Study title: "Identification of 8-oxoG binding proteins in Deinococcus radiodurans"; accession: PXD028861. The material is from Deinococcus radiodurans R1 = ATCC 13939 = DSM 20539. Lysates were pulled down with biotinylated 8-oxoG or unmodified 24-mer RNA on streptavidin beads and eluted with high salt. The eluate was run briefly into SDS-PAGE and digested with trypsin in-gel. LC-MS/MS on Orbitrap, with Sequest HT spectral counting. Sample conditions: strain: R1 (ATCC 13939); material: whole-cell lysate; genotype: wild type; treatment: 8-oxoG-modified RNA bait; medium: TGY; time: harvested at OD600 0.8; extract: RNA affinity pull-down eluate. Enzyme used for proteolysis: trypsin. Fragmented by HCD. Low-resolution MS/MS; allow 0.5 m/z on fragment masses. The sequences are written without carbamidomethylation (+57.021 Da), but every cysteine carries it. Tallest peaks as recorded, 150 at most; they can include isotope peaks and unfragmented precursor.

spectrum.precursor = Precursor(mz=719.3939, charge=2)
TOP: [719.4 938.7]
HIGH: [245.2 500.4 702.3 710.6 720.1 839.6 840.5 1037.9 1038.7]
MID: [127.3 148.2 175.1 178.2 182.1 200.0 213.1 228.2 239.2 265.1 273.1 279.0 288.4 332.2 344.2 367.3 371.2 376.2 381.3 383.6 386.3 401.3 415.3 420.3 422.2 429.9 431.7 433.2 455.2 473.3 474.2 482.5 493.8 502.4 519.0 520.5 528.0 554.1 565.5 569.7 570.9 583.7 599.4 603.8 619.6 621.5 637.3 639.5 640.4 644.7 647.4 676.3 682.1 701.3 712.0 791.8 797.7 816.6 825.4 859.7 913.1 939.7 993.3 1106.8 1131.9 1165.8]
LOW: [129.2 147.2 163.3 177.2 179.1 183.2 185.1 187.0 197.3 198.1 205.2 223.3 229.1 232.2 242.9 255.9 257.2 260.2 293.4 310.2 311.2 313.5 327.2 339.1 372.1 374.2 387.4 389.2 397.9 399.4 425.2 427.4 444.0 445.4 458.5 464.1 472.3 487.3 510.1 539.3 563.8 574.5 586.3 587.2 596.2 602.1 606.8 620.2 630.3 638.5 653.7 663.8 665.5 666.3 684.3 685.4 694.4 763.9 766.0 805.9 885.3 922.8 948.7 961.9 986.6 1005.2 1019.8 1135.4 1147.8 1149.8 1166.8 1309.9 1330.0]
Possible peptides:
  GSQQVVEAHTLLR (99%)
Explained intensity: 33%
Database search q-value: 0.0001
Order not shown by the fragments: G1-Q3, E7-A8, T10-L11
Assignments:
* 127.3 = b2-18
* 175.1 = y1
* 245.2 = a3
* 273.1 = b3
* 288.4 = y2
* 401.3 = b4
* 420.3 = y7^2
* 472.3 = a5
* 482.5 = b5-18
* 500.4 = b5
* 502.4 = y4
* 583.7 = y10^2
* 599.4 = b6
* 621.5 = y5-18
* 639.5 = y5
* 682.1 = y12-18^2
* 839.6 = y7
* 840.5 = y7 13C
* 938.7 = y8
* 939.7 = y8 13C
* 1037.9 = y9
* 1038.7 = y9 13C
* 1147.8 = y10-18
* 1165.8 = y10
* 1166.8 = y10 13C